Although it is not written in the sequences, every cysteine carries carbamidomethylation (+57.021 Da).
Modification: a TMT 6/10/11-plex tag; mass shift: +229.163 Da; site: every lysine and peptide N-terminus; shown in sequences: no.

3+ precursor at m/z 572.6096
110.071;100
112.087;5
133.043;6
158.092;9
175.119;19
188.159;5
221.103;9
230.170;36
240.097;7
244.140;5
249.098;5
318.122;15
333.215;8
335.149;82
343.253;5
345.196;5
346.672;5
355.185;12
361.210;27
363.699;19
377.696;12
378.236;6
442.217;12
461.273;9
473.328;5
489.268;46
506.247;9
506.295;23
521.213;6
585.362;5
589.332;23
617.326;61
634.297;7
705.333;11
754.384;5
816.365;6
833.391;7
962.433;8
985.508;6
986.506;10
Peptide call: MQQHEQALADCR
Assignment confidence: 0.99
Runners-up: none close
Theoretical neutral mass: 1714.8082 Da | Precursor mass error: -0.7 ppm | Cleavages seen: 10 of 11 | From protein: E3 ubiquitin-protein ligase CHIP (STUB1, Q9UNE7) | Position in protein: 73-84 | Species: Homo sapiens | Measured neutral mass: 1714.807 Da | Order taken from the database: A9-D10
Ion assignments: 110.071 imm H | 112.087 imm R-NH3 | 133.043 imm C(cam) | 158.092 y1-NH3 | 175.119 y1 | 230.170 intact tag | 318.122 y2-NH3 | 333.215 a1 | 335.149 y2 | 361.210 b1 | 377.696 b4 2+ | 442.217 b5 2+ | 461.273 a2 | 489.268 b2 | 506.247 b6 2+ | 521.213 y4 | 589.332 a3 | 617.326 b3 | 634.297 y5 | 705.333 y6 | 754.384 b4 | 816.365 y7-NH3 | 833.391 y7 | 962.433 y8

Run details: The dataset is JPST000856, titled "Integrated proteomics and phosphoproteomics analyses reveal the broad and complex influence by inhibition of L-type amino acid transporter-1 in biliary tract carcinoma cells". The biological source of the sample is Homo sapiens. Sample details: strain: KKU-213; material: biliary tract cancer cells; extract: whole proteome. Cleavage enzyme: trypsin. Recorded on Q Exactive.